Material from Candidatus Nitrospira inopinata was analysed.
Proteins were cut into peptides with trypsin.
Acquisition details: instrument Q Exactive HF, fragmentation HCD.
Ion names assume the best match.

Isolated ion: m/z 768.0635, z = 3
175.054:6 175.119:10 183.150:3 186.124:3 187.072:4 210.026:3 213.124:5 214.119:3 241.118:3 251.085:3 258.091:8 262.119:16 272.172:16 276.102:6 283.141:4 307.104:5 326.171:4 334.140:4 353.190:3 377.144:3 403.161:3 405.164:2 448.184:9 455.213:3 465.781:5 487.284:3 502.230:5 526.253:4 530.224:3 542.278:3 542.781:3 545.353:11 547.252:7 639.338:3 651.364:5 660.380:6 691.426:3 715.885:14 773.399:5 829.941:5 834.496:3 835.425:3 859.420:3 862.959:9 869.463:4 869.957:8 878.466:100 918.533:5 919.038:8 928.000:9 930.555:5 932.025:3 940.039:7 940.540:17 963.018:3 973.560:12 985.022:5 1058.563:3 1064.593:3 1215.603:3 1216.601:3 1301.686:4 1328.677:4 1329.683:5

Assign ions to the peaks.
y15++ (878.466) | internal FN (262.119) | y12++ (715.885) | y4 (545.353) | y1 (175.119) | b4 (448.184) | y16++ (928.000) | y15-NH3++ (869.957) | b5 (547.252) | y5 (660.380) | y17++ (985.022) | y14++ (829.941) | y13++ (773.399) | y11++ (651.364) | y15-H2O++ (869.463) | internal PLD (326.171) | b3 (334.140) | internal PLDEA (526.253) | b2 (187.072) | internal PLDE (455.213) | y18++ (1058.563) | internal DFN (377.144) | internal NV-CO (186.124) | internal PLDEAL (639.338) | y7-NH3 (859.420) | b5-NH3 (530.224) | internal NV (214.119)

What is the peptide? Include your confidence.
1. ADFNVPLDEALQITDDTRIR, 99%

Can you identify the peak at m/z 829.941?
m/z 829.941 is identified as y14++, representing the last 14 residues (LDEALQITDDTRIR), charge 2+.

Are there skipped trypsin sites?
Count: 1. Location: after R18.

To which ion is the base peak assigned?
That peak, m/z 878.466, is y15++: the last 15 residues (PLDEALQITDDTRIR), charge 2+.

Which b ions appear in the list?
b2, b3, b4 and b5.